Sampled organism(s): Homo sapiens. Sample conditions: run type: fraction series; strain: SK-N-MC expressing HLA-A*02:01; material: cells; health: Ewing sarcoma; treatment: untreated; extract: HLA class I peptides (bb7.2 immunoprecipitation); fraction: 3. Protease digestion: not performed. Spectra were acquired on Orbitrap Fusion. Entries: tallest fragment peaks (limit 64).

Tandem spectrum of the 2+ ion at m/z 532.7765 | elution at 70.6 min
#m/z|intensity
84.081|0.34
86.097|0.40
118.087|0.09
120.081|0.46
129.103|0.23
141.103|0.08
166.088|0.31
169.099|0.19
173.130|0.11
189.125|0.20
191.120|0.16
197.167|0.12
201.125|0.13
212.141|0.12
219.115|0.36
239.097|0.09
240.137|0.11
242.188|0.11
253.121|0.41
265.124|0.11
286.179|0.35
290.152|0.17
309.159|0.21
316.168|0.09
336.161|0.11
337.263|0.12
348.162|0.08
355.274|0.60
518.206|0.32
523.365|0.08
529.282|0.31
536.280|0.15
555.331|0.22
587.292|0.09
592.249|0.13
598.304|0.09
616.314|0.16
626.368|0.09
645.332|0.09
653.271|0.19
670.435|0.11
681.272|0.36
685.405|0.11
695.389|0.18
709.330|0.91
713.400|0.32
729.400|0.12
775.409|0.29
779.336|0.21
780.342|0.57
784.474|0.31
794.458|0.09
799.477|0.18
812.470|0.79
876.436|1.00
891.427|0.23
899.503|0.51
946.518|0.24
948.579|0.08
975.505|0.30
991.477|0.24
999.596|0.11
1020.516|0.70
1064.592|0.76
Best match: FAAPAASIM(+15.99)VA (prob. 99%)
Formula: C48H77N11O14S
Intensity explained: 28%
Protein match: Phospholipid phosphatase-related protein type 3 (PLPPR3, Q6T4P5)
Position in protein: 81-91
Observed mass: 1063.538 Da
Residues the ladder does not order: F1-A2, P4-A6
Peak annotations:
m/z 86.097: immonium L/I
m/z 120.081: immonium F
m/z 189.125: y2
m/z 191.120: a2
m/z 219.115: b2
m/z 240.137: internal AAP
m/z 290.152: b3
m/z 336.161: y3
m/z 348.162: internal SIM(+15.99)
m/z 529.282: b6
m/z 536.280: y5
m/z 587.292: internal PAASIM(+15.99)
m/z 598.304: b7-H2O
m/z 616.314: b7
m/z 729.400: b8
m/z 775.409: y8
m/z 876.436: b9
m/z 975.505: b10
Likely co-fragmented peptide: KLIPAFEM(+15.99)V [z=2] - y1 118.087, b2 242.188, y2 265.124, b3 355.274, b5 523.365, b6 670.435, y6 709.330, b7 799.477, b8 946.518